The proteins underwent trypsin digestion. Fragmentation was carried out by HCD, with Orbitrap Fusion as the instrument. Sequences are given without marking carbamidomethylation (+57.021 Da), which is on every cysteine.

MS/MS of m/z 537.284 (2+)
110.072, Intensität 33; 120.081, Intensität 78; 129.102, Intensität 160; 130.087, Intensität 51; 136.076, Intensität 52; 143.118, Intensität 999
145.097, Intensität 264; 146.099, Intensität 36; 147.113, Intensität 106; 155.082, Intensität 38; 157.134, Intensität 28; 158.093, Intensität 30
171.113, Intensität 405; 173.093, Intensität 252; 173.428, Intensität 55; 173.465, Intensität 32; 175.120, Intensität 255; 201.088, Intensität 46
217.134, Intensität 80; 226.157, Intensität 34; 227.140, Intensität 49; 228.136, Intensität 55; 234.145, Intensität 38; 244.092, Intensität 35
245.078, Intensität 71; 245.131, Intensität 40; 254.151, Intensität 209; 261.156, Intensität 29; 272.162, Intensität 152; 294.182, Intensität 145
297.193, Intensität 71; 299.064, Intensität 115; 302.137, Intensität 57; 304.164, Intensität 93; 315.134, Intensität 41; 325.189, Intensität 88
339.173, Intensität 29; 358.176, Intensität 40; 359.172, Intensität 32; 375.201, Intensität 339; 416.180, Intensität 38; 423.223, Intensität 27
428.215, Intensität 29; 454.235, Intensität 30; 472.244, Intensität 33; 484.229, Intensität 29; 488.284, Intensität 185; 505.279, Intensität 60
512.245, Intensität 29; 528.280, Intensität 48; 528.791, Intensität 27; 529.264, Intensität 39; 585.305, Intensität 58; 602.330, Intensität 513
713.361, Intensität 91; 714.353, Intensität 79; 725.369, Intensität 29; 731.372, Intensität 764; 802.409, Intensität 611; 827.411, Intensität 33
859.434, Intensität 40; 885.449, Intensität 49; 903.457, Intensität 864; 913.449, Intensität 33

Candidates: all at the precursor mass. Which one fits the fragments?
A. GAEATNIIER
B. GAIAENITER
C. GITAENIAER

Choice C, GITAENIAER. Totals of matched b and y ions: 2 for A, 2 for B and 11 for C.

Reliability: very strong
Marked peaks: 175.12 is y1+, 304.16 is y2+, 375.20 is y3+, 488.28 is y4+, 602.33 is y5+, 731.37 is y6+, 802.41 is y7+, 903.46 is y8+, 171.11 is b2+, 272.16 is b3+, 472.24 is b5+, 158.09 is y1-NH3+, 358.18 is y3-NH3+, 585.31 is y5-NH3+, 713.36 is y6-H2O+, 714.35 is y6-NH3+, 885.45 is y8-H2O+, 254.15 is b3-H2O+, 325.19 is b4-H2O+, 454.24 is b5-H2O+, 143.12 is a2+, 528.28 is precursor-H2O++, 145.10 is internal TA-CO, 155.08 is internal TA-H2O, 173.09 is internal TA, 201.09 is internal AE, 228.14 is internal NI, 244.09 is internal EN, 302.14 is internal TAE, 315.13 is internal AEN, 416.18 is internal TAEN, 428.22 is internal AENI